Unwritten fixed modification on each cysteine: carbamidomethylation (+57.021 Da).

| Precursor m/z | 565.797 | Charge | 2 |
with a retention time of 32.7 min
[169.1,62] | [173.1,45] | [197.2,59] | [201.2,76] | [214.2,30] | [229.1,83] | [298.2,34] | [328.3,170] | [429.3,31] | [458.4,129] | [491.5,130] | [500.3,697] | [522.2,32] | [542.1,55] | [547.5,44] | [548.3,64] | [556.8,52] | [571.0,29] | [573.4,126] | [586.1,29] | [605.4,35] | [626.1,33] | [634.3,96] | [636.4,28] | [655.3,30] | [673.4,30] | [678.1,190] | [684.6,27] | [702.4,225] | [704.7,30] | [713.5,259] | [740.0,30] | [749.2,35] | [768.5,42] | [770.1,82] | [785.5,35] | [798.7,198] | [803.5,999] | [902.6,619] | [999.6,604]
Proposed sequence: MPVTEDLLGR
Assignment confidence: near certain
Modified residues: none | Calculated mass: 1129.5801 Da | Bonds covered: 6 of 9 | Measured neutral mass: 1129.579 Da | Order not fixed by the main ion series: L7-R10
Ions assigned:
| m/z | ion |
|---|---|
| 458.4 | y(4) |
| 573.4 | y(5) |
| 702.4 | y(6) |
| 803.5 | y(7) |
| 902.6 | y(8) |
| 999.6 | y(9) |
| 500.3 | y(9)++ |
| 229.1 | b(2) |
| 429.3 | b(4) |
| 673.4 | b(6) |
| 214.2 | y(2)-H2O |
| 684.6 | y(6)-H2O |
| 785.5 | y(7)-H2O |
| 491.5 | y(9)-H2O++ |
| 655.3 | b(6)-H2O |
| 768.5 | b(7)-H2O |
| 201.2 | a(2) |
| 328.3 | b(3) or y(3)-NH3 |

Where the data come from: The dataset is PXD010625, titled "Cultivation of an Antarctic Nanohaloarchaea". Sample details: run type: fraction series; organism: Candidatus Nanohaloarchaeum antarcticus with Halorubrum lacusprofundi (enrichment co-culture); material: cells (whole cell protein extract); extract: SDS-PAGE gel slice, in-gel trypsin digest; fraction: gel slice 175-315 kDa. Enzyme used for proteolysis: trypsin. Instrument: Orbitrap Fusion Lumos. Fragment masses are of low resolution, good to about 0.5 m/z.